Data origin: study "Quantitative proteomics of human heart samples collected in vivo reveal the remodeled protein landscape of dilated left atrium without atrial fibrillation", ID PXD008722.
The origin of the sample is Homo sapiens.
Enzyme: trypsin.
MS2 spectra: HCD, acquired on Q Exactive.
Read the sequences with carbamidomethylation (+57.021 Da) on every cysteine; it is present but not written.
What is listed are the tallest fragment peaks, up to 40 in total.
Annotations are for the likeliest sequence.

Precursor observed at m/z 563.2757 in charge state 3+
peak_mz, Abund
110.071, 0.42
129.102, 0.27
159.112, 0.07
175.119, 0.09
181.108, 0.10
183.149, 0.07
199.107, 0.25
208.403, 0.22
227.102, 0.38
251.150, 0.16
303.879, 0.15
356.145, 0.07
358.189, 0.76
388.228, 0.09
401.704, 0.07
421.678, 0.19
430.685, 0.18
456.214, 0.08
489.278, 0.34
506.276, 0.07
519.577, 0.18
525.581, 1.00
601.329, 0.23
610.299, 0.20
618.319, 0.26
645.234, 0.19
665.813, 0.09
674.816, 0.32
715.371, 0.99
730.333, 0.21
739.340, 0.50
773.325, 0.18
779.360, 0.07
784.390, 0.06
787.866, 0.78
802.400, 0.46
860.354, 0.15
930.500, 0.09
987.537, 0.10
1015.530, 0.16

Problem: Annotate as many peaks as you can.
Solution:
m/z 175.119: y1 +R
m/z 388.228: y3 +VN
m/z 489.278: y4 +T
m/z 618.319: y5 +E
m/z 715.371: y6 +P
m/z 358.189: y6(2+)
m/z 802.400: y7 +S
m/z 401.704: y7(2+)
m/z 930.500: y8 +K
m/z 610.299: y11(2+) +SSD
m/z 674.816: y12(2+) +E
m/z 739.340: y13(2+) +E
m/z 787.866: y14(2+) +P
m/z 525.581: y14(3+)
m/z 784.390: y7-18
m/z 665.813: y12-18(2+)
m/z 730.333: y13-18(2+)
m/z 779.360: y14-17(2+)
m/z 183.149: a2
m/z 199.107: int. PE-28
m/z 227.102: int. PE
m/z 356.145: int. PEE
m/z 645.234: int. PEESSD

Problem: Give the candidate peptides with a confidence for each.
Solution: IPEESSDKSPETVNR (99%)